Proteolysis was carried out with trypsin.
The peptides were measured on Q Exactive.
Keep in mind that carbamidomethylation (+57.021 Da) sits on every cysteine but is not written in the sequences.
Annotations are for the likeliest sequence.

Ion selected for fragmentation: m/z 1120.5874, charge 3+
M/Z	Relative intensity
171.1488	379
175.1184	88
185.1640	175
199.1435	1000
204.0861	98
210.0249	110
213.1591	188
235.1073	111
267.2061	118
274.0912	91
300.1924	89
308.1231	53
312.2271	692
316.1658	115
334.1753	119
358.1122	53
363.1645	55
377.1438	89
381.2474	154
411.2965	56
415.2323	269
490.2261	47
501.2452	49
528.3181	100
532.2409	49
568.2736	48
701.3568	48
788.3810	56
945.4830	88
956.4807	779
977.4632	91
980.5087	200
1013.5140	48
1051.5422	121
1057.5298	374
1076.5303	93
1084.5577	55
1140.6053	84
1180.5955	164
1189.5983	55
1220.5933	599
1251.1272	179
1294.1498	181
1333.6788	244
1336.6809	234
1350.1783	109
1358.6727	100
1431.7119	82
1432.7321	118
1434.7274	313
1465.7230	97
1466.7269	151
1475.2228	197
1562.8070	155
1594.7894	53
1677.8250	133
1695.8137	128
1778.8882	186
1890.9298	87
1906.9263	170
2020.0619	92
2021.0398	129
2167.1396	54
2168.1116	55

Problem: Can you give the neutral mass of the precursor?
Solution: The m/z less the proton mass (1.00728), all multiplied by 3, is 3358.740 Da.

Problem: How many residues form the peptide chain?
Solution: 29 residues long.

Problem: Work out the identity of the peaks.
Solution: 175.1184 [y(1)]; 501.2452 [y(3)]; 701.3568 [y(5)]; 788.3810 [y(6)]; 956.4807 [y(8)]; 1057.5298 [y(9)]; 1220.5933 [y(10)]; 1333.6788 [y(11)]; 1434.7274 [y(12)]; 1562.8070 [y(13)]; 1677.8250 [y(14)]; 1778.8882 [y(15)]; 1906.9263 [y(16)]; 2020.0619 [y(17)]; 2167.1396 [y(18)]; 1140.6053 [y(19)^2]; 1294.1498 [y(22)^2]; 1431.7119 [y(24)^2]; 1475.2228 [y(25)^2]; 199.1435 [b(2)]; 312.2271 [b(3)]; 411.2965 [b(4)]; 945.4830 [y(16)-17^2]; 1466.7269 [y(25)-17^2]; 171.1488 [a(2)]; 185.1640 [int VL-28]; 213.1591 [int VL]; 235.1073 [int SF]; 300.1924 [int LVS]; 308.1231 [int SGY]; 316.1658 [int VSF-18]; 334.1753 [int VSF]; 363.1645 [int SFQ]

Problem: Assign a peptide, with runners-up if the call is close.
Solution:
  VVLVSFQSGYIFIQTDKTIYTPASTVYYR - 0.99

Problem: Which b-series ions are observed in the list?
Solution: b2, b3 and b4.

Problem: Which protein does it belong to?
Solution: Complement C3 (LOC106595495, A0A1S3QRL5), residues 123 to 151 (other genes whose proteins hold it: 3).